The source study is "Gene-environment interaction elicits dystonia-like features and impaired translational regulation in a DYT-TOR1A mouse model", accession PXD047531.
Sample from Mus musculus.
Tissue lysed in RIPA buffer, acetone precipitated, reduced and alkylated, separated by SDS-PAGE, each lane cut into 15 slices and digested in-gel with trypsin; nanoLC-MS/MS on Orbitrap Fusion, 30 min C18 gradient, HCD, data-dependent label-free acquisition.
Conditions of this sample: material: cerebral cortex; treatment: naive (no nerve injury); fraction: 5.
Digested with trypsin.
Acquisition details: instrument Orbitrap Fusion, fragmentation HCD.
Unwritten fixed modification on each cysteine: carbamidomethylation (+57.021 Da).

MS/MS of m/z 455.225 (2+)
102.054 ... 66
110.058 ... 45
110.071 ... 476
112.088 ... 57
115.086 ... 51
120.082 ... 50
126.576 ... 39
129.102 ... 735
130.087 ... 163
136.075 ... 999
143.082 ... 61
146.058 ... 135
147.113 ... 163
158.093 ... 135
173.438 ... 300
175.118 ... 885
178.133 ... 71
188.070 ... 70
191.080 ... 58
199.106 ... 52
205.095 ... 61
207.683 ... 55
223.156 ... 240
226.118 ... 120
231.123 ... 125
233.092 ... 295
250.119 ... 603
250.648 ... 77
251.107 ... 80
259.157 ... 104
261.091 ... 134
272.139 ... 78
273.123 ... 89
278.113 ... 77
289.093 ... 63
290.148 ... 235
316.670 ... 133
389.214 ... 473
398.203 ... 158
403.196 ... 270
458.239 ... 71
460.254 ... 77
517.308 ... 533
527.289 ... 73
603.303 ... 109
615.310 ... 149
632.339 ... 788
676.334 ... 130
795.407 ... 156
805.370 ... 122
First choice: NYDKVDR
Posterior probability: 0.99
Runners-up: none found
Modified residues: none
Formula: C38H60N12O14
Intensity explained: 57%
Cleavages seen: 6 of 6
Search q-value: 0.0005
Precursor neutral mass: 908.435 Da
Residues the ladder does not order: none
Fragment annotation:
112.09 Imm-R-NH3
136.08 Imm-Y
158.09 y1-NH3
175.12 y1
250.12 a2
250.65 y4-NH3 2+
259.16 y4 2+
261.09 b2-NH3
272.14 y2-H2O
273.12 y2-NH3
278.11 b2
290.15 y2
316.67 y5 2+
389.21 y3
398.20 y6 2+
517.31 y4
615.31 y5-NH3
632.34 y5
795.41 y6